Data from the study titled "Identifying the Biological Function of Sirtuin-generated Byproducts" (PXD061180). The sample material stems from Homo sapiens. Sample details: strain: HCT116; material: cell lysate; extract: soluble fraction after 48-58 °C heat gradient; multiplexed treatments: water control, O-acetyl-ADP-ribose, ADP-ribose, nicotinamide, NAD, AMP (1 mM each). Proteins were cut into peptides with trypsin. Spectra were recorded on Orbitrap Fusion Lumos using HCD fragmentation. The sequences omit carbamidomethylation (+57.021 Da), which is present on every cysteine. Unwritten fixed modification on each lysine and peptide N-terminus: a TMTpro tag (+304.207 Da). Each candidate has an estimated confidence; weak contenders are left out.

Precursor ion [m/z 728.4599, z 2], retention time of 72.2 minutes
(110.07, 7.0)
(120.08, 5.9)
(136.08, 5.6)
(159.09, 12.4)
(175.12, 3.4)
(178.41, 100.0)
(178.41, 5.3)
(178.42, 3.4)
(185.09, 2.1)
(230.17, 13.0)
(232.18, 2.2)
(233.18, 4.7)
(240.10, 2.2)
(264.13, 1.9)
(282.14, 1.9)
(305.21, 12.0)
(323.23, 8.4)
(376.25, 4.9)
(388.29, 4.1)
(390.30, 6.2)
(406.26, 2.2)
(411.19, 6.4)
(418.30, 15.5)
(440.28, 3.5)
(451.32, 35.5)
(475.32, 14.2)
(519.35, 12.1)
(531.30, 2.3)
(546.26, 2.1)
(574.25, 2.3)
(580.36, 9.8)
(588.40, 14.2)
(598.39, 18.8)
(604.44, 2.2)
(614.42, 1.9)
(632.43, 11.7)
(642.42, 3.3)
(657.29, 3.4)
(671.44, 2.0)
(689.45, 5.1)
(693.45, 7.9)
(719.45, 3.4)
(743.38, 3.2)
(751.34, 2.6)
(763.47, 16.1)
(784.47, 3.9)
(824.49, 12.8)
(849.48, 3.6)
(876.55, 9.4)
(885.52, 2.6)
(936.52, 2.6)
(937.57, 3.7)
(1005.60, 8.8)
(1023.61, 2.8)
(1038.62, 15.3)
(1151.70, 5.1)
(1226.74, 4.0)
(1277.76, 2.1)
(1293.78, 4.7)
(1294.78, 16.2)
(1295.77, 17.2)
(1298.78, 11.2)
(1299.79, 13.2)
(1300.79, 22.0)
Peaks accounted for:
* 451.32 = y1
* 763.47 = b4
* 418.30 = b1
* 1038.62 = y6
* 824.49 = y4
* 519.35 = b2
* 305.21 = whole tag
* 632.43 = b3
* 580.36 = y2
* 876.55 = b5
* 1005.60 = b6
* 693.45 = y3
* 390.30 = a1
* 937.57 = y5
* 719.45 = p-H2O^2+
* 604.44 = a3
* 614.42 = b3-H2O
Potential peptides: {"LTIMLEK": 0.99}
Modifications: only the fixed ones
Chemical formula: C54[13C]14H120N10[15N]4O17S
Calculated monoisotopic mass: 1454.9028 Da
Precursor mass error: +1.7 ppm
Explained intensity: 32%
Source protein: 3'-5' exoribonuclease 1 (ERI1, Q8IV48)
Protein positions: 277-283
Neutral mass: 1454.905 Da